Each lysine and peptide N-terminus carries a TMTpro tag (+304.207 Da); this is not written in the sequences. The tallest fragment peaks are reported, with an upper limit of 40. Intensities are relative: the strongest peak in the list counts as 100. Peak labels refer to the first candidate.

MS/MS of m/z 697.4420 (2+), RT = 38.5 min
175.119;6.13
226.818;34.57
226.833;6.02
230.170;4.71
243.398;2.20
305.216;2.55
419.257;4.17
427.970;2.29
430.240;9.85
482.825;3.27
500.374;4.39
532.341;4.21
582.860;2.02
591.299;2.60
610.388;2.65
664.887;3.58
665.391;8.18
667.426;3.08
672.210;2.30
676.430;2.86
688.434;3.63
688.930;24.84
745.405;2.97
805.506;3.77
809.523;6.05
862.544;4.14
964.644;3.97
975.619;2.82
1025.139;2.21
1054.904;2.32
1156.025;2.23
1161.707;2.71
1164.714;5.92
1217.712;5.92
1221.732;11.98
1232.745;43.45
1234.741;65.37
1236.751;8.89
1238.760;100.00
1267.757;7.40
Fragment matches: 175.119 y1 +R, 430.240 y4 +PSA, 862.544 y5 +K, 975.619 y6 +L, 419.257 b1 +N, 532.341 b2 +L, 964.644 b3 +K, 610.388 b6++ +PSA, 688.434 parent-H2O++, 688.930 parent-NH3++, 305.216 cleaved tag
Best hit: NLKPSAR
Confidence: probable, 90%
Modified residues: only the fixed ones
Molecular formula: C49[13C]14H110N14[15N]4O16
Monoisotopic mass: 1392.8698 Da
Error: -0.3 ppm
Explained intensity: 16%
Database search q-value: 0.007
Neutral mass: 1392.869 Da
Order taken from the database: P4-A6

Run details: Proteolysis: trypsin. The data come from Orbitrap Fusion Lumos.